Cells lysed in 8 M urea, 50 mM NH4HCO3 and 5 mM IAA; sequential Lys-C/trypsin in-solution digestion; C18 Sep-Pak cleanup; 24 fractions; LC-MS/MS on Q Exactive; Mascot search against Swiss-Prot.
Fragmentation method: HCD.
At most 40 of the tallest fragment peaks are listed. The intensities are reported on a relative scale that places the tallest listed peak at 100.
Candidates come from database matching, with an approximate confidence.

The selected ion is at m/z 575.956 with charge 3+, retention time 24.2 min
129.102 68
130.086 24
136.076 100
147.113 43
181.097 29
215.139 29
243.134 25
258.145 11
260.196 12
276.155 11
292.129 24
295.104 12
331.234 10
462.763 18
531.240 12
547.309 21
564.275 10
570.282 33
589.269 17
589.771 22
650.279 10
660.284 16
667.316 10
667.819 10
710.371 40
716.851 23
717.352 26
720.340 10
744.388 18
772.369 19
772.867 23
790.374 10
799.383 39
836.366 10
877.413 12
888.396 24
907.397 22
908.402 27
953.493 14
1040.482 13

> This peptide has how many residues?
A total of 15 residues.

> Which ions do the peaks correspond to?
Imm-Y (136.076), y1-H2O (129.102), y1 (147.113), y6 (710.371), y14++ (799.383), parent-NH3+++ (570.282), int EL-CO (215.139), int EL (243.134), b8 (888.396), y1-NH3 (130.086), y5 (547.309), b6 (660.284), y8 (953.493), y2 (260.196), b5 (531.240), b14++ (790.374), y3 (331.234)

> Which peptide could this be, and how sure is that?
KGTEDELDKYSEALK
Confidence: 99%

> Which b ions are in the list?
b5, b6, b8 and b14.

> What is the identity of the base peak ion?
The annotation at m/z 136.076 is Imm-Y, which stands for the immonium ion of tyrosine.

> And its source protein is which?
Tropomyosin alpha-3 chain (TPM3, P06753), residues 52 to 66 (shared; other genes: 1).